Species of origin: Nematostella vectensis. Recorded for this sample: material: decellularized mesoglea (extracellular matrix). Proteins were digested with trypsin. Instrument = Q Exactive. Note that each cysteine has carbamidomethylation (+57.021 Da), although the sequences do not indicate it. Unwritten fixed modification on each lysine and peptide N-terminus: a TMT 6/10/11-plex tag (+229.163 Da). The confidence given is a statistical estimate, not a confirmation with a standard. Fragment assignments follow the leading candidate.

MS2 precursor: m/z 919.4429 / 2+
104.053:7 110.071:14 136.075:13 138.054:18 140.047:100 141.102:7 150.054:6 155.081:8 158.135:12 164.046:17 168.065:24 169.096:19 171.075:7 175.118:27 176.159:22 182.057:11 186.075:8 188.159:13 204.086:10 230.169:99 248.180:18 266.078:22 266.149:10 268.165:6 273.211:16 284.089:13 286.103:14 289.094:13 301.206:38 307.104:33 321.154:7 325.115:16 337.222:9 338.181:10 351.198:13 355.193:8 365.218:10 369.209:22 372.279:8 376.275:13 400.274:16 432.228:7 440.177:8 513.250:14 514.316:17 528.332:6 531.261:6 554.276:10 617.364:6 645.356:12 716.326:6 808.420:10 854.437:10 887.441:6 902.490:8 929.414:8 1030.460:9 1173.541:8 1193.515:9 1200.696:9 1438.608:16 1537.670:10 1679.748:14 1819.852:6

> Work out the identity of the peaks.
whole tag 230.169
b1+ 301.206
y1+ 175.118
b3+ 514.316
b2+ 400.274
y12+ 1438.608
a1+ 273.211
Imm-Y 136.075
b4+ 645.356
y13+ 1537.670
b5+ 808.420
y2+ 338.181
y10+ 1193.515
y9+ 1030.460
a2+ 372.279
y8+ 929.414
Imm-M 104.053
y2-NH3+ 321.154
a4+ 617.364

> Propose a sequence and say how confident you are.
AVNMYTGSTMTNYR (0.99)

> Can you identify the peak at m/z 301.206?
Ion b1+ is the peak at m/z 301.206: the first residue (A), charge 1+.

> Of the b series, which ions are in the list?
b1, b2, b3, b4 and b5.

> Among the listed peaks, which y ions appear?
y1, y2, y8, y9, y10, y12 and y13.

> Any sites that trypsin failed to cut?
There are none.